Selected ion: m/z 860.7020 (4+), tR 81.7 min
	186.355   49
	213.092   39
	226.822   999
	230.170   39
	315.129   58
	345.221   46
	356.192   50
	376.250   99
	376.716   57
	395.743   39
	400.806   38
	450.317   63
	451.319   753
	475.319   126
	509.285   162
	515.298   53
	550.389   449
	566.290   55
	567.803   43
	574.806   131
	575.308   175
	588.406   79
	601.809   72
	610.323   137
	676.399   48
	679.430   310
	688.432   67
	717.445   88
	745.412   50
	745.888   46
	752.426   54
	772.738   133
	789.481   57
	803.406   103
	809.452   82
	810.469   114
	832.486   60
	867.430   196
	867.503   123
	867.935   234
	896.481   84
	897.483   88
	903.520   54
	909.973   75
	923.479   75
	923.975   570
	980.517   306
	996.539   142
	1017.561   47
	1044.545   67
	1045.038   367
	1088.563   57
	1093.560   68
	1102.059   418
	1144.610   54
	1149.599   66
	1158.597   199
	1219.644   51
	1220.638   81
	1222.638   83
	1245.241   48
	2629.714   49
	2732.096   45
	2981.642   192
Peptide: [TMTpro]-AVIESENSAERDQLLENLQEGMEVK[TMTpro], probability 0.99
Elemental formula: C133[13C]14H245N35[15N]4O52S
Calculated mass: 3438.7798 Da
Bonds covered: 17 of 24
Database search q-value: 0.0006
Observed mass: 3438.779 Da
Residues the ladder does not order: S5-R11, E20-G21
Interpreted peaks: 315.13 [internal QEG] | 356.19 [internal NLQ] | 376.25 [b1] | 451.32 [y1] | 475.32 [b2] | 550.39 [y2] | 588.41 [b3] | 679.43 [y3] | 717.45 [b4] | 745.89 [b11 2+] | 803.41 [b12 2+] | 810.47 [y4] | 867.43 [b13 2+] | 867.94 [b13 2+ 13C] | 923.98 [b14 2+] | 980.52 [b15 2+] | 996.54 [y6] | 1045.04 [b16 2+] | 1102.06 [b17 2+] | 1149.60 [b18-H2O 2+] | 1158.60 [b18 2+] | 1222.64 [b19 2+]

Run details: The enzyme used for digestion was trypsin. Spectrometer: Orbitrap Fusion Lumos.